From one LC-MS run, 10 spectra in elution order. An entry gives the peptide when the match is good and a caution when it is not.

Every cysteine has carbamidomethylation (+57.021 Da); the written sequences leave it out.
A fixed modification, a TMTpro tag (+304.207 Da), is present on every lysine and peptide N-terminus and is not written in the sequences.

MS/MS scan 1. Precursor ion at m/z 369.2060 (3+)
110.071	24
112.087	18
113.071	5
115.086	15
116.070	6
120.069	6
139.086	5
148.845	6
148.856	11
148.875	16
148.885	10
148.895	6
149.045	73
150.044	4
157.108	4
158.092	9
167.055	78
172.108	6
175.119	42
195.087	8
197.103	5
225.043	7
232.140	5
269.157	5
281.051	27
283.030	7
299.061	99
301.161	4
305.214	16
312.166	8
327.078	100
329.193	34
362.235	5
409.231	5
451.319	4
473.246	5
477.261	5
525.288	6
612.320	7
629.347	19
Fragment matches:
  112.09 Imm-R-NH3
  157.11 y1-H2O
  158.09 y1-NH3
  175.12 y1
  232.14 y2
  305.21 whole tag
  312.17 y3-NH3
  329.19 y3
  362.24 b1
  477.26 b2
  525.29 y5-NH3
  612.32 y6-NH3
  629.35 y6
Candidate: GDSGRPGR
Match probability: 99%
Could also be: -
Molecular formula: C38[13C]7H77N15[15N]2O15
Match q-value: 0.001
Measured neutral mass: 1104.596 Da

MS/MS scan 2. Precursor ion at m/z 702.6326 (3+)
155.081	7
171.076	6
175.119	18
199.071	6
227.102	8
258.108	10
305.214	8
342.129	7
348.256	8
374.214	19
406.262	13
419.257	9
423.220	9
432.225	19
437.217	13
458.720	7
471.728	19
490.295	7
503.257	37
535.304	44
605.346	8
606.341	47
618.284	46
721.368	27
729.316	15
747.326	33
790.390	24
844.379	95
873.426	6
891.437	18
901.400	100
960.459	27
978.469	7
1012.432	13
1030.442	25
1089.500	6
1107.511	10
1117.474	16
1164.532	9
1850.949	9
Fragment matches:
  155.08 internal-GP
  175.12 y1
  227.10 internal-PE
  305.21 whole tag
  342.13 internal-PED
  374.21 y3
  406.26 b1
  503.26 y4
  535.30 b2
  606.34 b3
  618.28 y5
  721.37 b4
  729.32 y6-H2O
  747.33 y6
  790.39 b5-H3PO4
  844.38 y7
  891.44 b6-H3PO4
  901.40 y8
  978.47 b7-H3PO4
  1012.43 y9-H2O
  1030.44 y9
  1107.51 b8-H3PO4
  1117.47 y10
  1164.53 b9-H3PO4
Candidate: TEADS(ph)TSEGPEDEAQR
Match probability: 90%
Could also be: TEADST(ph)SEGPEDEAQR (5%)
These differ only in where the modification sits.
Molecular formula: C74[13C]7H130N21[15N]2O40P
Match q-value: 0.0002
Measured neutral mass: 2104.876 Da

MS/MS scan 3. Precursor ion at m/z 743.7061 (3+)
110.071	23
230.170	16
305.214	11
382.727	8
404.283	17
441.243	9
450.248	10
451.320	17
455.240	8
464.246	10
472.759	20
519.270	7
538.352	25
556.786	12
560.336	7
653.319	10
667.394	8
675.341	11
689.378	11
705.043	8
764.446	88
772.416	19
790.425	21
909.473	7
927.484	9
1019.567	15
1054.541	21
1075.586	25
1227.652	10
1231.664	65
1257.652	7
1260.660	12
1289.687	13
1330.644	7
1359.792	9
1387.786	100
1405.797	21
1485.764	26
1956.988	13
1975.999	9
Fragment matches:
  110.07 Imm-H
  305.21 whole tag
  382.73 y4++
  404.28 b1
  451.32 y1
  464.25 b6-H3PO4++
  538.35 y2
  556.79 b8-H3PO4++
  560.34 b3-H3PO4
  667.39 y3
  689.38 b4-H3PO4
  764.45 y4
  790.43 b5-H3PO4
  927.48 b6-H3PO4
  1019.57 y7
Candidate: VSS(ph)ETHQGPGTPESK
Match probability: 50%
Could also be: VS(ph)SETHQGPGTPESK (30%); VSSET(ph)HQGPGTPESK (20%)
These differ only in where the modification sits.
Measured neutral mass: 2228.096 Da

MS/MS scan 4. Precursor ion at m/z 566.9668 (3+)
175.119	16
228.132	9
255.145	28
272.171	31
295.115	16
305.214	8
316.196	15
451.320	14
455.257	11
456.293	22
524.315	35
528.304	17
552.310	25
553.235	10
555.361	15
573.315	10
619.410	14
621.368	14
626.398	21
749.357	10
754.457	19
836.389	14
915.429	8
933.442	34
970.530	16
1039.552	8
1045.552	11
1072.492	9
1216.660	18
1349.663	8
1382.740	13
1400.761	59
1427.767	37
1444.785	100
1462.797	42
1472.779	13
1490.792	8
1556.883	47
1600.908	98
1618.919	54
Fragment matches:
  175.12 y1
  255.15 y2-NH3
  272.17 y2
  305.21 whole tag
  316.20 b3-H3PO4++
  456.29 y4
  555.36 y5
  573.32 b8-H3PO4++
  626.40 y6
  754.46 y7
  970.53 y9
  1039.55 y10-H3PO4
  1216.66 b9-H3PO4
Candidate: RTS(ph)SEQAVALPR
Match probability: 90%
Could also be: RT(ph)SSEQAVALPR (10%)
These differ only in where the modification sits.
Molecular formula: C62[13C]7H121N20[15N]2O25P
Measured neutral mass: 1697.879 Da

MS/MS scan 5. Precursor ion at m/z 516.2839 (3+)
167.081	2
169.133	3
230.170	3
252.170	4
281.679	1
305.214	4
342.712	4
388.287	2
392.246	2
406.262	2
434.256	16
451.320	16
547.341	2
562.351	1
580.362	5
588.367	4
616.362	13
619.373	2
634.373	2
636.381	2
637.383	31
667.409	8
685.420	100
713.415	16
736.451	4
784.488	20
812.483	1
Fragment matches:
  281.68 y2-H2O++
  305.21 whole tag
  406.26 a1
  434.26 b1
  451.32 y1
  547.34 b2
  562.35 y2-H2O
  580.36 y2
  616.36 b3-H3PO4
  619.37 y3-H2O
  637.38 y3
  713.42 b4-H3PO4
  736.45 y4
  812.48 b5-H3PO4
Candidate: EIS(ph)PVGEK
Match probability: 99%
Could also be: -
Molecular formula: C53[13C]14H114N11[15N]4O23P
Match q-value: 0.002
Measured neutral mass: 1545.830 Da

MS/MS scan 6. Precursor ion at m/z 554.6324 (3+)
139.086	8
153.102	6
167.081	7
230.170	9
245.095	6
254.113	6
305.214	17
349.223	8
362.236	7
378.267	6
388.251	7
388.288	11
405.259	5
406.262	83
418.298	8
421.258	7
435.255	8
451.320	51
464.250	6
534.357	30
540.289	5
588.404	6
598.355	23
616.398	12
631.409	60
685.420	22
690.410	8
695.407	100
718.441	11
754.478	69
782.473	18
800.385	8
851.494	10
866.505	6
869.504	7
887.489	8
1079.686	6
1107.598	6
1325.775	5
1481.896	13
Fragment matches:
  245.10 internal-PM(ox)
  305.21 whole tag
  378.27 a1
  406.26 b1
  451.32 y1
  534.36 y2-CH4SO
  588.40 a3
  598.36 y2
  616.40 b3
  631.41 y3-CH4SO
  685.42 b4-H3PO4
  695.41 y3
  718.44 y4-CH4SO
  782.47 b5-H3PO4
  869.50 b6-H3PO4
Candidate: TPLS(ph)PSPM(ox)K
Match probability: 90%
Could also be: TPLSPS(ph)PM(ox)K (5%)
These differ only in where the modification sits.
Molecular formula: C58[13C]14H123N12[15N]4O23PS
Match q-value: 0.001
Measured neutral mass: 1660.875 Da

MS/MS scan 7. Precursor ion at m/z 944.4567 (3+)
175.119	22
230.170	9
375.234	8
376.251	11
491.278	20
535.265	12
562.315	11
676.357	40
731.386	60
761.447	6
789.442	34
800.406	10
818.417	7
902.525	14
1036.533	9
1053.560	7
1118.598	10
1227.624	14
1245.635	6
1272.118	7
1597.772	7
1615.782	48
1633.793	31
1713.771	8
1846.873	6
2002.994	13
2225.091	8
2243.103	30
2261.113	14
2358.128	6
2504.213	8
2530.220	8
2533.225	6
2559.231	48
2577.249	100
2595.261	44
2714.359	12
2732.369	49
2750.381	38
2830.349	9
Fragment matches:
  175.12 y1
  375.23 y3
  376.25 b1
  491.28 b2
  535.27 y4
  562.32 b3
  676.36 b4
  731.39 y6
  761.45 a5
  789.44 b5
  800.41 y7-H3PO4
  902.53 b6
  1053.56 y9-H3PO4
  1118.60 b8
  1227.62 y11-H3PO4
  1615.78 y15-H3PO4
  1713.77 y15
  2002.99 b17-H3PO4
  2243.10 y21-H3PO4
  2358.13 y22-H3PO4
Candidate: ADANLLTDTGTESSPRS(ph)PVCSLR
Match probability: 60%
Could also be: ADANLLTDTGTESS(ph)PRSPVCSLR (25%); ADANLLTDT(ph)GTESSPRSPVCSLR (5%); ADANLLTDTGTES(ph)SPRSPVCSLR (5%)
These differ only in where the modification sits.
Measured neutral mass: 2830.348 Da

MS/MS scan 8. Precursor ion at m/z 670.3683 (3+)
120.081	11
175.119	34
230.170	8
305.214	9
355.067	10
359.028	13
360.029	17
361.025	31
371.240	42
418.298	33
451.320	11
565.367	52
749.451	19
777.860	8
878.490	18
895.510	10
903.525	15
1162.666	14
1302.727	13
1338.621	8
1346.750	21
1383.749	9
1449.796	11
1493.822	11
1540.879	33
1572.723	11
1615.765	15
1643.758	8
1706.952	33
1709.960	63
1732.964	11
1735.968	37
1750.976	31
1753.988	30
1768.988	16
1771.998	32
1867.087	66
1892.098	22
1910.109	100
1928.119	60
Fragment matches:
  120.08 Imm-F
  175.12 y1
  305.21 whole tag
  371.24 y3
  418.30 b1
  565.37 b2
  749.45 b4
  895.51 y8-H3PO4
  903.53 b6
  1162.67 y11-H3PO4
  1346.75 y13-H3PO4
  1493.82 y14-H3PO4
  1540.88 b12-H3PO4
Candidate: LFPSPGLPTRTS(ph)PVR
Match probability: 90%
Could also be: LFPSPGLPTRT(ph)SPVR (5%)
These differ only in where the modification sits.
Molecular formula: C82[13C]7H147N22[15N]2O26P
Measured neutral mass: 2008.083 Da

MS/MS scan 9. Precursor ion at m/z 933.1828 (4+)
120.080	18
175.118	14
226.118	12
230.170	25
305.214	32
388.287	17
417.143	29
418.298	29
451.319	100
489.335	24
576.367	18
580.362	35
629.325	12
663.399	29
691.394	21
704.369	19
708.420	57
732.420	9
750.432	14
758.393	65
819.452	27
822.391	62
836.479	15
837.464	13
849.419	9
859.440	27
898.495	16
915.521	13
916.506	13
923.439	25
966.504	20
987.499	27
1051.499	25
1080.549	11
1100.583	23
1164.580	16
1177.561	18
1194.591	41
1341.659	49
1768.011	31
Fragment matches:
  120.08 Imm-F
  175.12 y1
  226.12 internal-PQ
  305.21 whole tag
  417.14 internal-PM(ox)GD
  418.30 b1
  489.34 b2
  576.37 b3
  663.40 b4
  732.42 b5-H2O
  750.43 b5
  758.39 y6-CH4SO
  819.45 b6-H2O
  822.39 y6
  837.46 b6
  859.44 y7-CH4SO
  923.44 y7
  966.50 b7
  987.50 y8-CH4SO
  1051.50 y8
  1080.55 b8
  1100.58 y9-CH4SO
  1164.58 y9
  1177.56 b9-NH3
  1194.59 b9
  1341.66 b10
Candidate: IASSSSENNFLSGS(ph)PSSPM(ox)GDILQTPQFQM(ox)R
Match probability: 40%
Could also be: IASSSSENNFLSGSPSS(ph)PM(ox)GDILQTPQFQM(ox)R (40%); IASSSSENNFLSGSPS(ph)SPM(ox)GDILQTPQFQM(ox)R (10%); IASSSSENNFLS(ph)GSPSSPM(ox)GDILQTPQFQM(ox)R (10%)
These differ only in where the modification sits.
Measured neutral mass: 3728.702 Da

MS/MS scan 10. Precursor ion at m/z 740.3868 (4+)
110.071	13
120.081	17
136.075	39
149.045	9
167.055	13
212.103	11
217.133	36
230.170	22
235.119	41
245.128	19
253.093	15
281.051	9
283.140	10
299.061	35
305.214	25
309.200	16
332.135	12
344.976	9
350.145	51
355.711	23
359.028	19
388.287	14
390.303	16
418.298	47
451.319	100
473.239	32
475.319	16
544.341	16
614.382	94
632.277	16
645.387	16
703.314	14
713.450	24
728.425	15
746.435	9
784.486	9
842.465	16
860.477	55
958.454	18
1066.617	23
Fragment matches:
  110.07 Imm-H
  120.08 Imm-F
  136.08 Imm-Y
  212.10 internal-NP
  217.13 internal-PF-CO
  235.12 internal-PH
  245.13 internal-PF
  253.09 internal-HD
  283.14 internal-PNA
  305.21 whole tag
  350.15 internal-PHD
  390.30 a1
  418.30 b1
  451.32 y1
  473.24 internal-PFLD
  475.32 b2
  544.34 b3-H3PO4
  614.38 y2
  632.28 internal-PHDPNA
  645.39 b4-H3PO4
  713.45 y3
  746.44 b5-H3PO4
  784.49 y4
  860.48 b6-H3PO4
  958.45 b6
  1066.62 y7
Candidate: IGS(ph)TTNPFLDIPHDPNAAVYK
Match probability: 85%
Could also be: IGST(ph)TNPFLDIPHDPNAAVYK (10%)
These differ only in where the modification sits.
Molecular formula: C119[13C]14H207N28[15N]4O41P
Measured neutral mass: 2957.518 Da

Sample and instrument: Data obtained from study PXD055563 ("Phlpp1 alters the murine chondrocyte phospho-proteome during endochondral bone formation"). Sample: Mus musculus. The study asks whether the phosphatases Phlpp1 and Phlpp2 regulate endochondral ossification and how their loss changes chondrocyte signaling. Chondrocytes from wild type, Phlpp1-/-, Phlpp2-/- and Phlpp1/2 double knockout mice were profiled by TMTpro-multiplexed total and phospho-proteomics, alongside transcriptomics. Conditions of this sample: material: chondrocytes; extract: phosphopeptide enriched (Fe-NTA); fraction: 03. The peptides come from proteins digested with trypsin. The peptides were measured on Orbitrap Fusion Lumos.